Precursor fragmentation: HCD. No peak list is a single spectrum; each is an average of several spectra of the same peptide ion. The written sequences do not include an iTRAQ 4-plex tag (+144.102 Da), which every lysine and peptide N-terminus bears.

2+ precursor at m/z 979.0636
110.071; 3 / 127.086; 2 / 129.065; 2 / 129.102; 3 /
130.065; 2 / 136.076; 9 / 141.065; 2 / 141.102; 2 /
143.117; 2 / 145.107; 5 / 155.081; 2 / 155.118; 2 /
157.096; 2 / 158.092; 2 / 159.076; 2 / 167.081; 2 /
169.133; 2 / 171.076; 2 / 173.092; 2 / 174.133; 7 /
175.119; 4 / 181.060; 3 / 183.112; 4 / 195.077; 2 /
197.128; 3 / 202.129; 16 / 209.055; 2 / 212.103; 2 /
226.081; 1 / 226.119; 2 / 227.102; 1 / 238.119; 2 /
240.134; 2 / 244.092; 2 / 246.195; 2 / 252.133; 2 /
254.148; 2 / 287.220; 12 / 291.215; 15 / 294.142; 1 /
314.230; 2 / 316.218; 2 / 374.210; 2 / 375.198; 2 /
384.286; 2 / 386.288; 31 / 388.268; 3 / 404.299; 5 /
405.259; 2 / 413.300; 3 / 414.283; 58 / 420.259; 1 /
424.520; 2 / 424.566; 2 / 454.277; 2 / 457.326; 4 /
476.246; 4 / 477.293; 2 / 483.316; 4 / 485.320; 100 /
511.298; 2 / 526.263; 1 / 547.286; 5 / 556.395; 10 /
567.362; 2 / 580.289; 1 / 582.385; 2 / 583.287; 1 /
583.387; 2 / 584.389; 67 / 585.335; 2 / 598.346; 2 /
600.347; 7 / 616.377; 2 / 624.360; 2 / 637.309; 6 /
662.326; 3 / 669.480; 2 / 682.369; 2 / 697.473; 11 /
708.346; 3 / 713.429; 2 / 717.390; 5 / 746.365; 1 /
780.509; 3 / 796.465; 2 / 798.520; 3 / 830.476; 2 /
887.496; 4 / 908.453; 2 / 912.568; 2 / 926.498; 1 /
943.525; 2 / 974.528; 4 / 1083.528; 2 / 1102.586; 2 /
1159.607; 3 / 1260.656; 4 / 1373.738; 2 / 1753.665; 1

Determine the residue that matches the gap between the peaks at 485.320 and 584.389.
The gap comes to 99.069. The residue that fits is valine (V), residue mass 99.068.

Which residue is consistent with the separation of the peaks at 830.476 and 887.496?
The match is glycine (G): gap 57.020, residue mass 57.021.

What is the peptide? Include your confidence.
GLVAVITGGASGLGLATAER, probability 0.99

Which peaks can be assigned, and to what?
internal-GA 129.065
internal-TG-H2O 141.065
whole tag 145.107
internal-AT-H2O 155.081
y1-NH3 158.092
internal-TG 159.076
internal-AT 173.092
a1 174.133
y1 175.119
b1 202.129
a2 287.220
y3 375.198
a3 386.288
b3 414.283
a4 457.326
y4 476.246
b4 485.320
y5 547.286
a5 556.395
b5 584.389
a6 669.480
b6 697.473
y7 717.390
b7-H2O 780.509
b7 798.520
y8 830.476
y9 887.496
b9 912.568
y10 974.528
y12 1102.586
y13 1159.607
y14 1260.656
y15 1373.738

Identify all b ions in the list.
b1, b3, b4, b5, b6, b7 and b9.

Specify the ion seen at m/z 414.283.
mz=414.283; ion=b3; description=the first 3 residues (GLV), charge 1+

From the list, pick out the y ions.
y1, y3, y4, y5, y7, y8, y9, y10, y12, y13, y14 and y15.